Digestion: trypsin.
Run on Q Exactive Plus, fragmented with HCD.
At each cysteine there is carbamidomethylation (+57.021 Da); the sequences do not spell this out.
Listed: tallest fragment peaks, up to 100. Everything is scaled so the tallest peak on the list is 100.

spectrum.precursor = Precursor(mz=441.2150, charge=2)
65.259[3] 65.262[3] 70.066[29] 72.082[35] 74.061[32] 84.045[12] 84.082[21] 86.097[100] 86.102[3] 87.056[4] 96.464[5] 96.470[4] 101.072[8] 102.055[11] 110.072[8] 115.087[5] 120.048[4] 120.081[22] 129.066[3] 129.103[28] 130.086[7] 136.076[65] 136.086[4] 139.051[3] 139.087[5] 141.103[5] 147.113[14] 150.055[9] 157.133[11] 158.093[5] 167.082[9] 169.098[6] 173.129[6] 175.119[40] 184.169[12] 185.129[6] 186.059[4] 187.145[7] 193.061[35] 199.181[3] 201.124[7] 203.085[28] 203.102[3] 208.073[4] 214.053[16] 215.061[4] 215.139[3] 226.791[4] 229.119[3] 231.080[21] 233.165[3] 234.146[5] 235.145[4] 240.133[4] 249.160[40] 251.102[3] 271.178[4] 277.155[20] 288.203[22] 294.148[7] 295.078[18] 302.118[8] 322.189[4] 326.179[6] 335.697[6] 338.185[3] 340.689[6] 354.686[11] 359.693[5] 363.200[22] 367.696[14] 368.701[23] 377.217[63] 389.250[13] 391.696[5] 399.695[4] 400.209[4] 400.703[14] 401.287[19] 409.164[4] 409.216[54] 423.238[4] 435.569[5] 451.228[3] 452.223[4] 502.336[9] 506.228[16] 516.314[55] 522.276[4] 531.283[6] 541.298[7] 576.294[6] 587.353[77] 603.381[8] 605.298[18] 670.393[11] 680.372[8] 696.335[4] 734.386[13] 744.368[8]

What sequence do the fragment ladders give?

With a charge of 2+, the precursor at m/z 441.2150 amounts to 880.415 Da as a neutral molecule.

y ions: C-terminus first, starting mass water plus a proton (19.018):
y1 175.119: +156.101 = R
y2 288.203: +113.084 = L/I
y3 401.287: +113.084 = L/I
y4 516.314: +115.027 = D
y5 587.353: +71.039 = A
y6 734.386: +147.033 = M(+15.99)
What is left from the last y ion to MH+: 147.04 = M(+15.99)

Record: peptide M[Oxidation]M[Oxidation]ADLLR, matched; mass 880.415 Da, calculated. Telling L from I takes more than these masses.

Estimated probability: 99%
Peak assignments: 175.119 y1; 288.203 y2; 401.287 y3; 516.314 y4; 587.353 y5; 734.386 y6; 367.696 y6++; 295.078 b2; 158.093 y1-NH3; 271.178 y2-NH3; 670.393 y6-CH4SO; 335.697 y6-CH4SO++; 231.080 b2-CH4SO; 302.118 b3-CH4SO; 120.048 a1; 409.216 precursor-CH4SO++; 86.097 Imm-L/I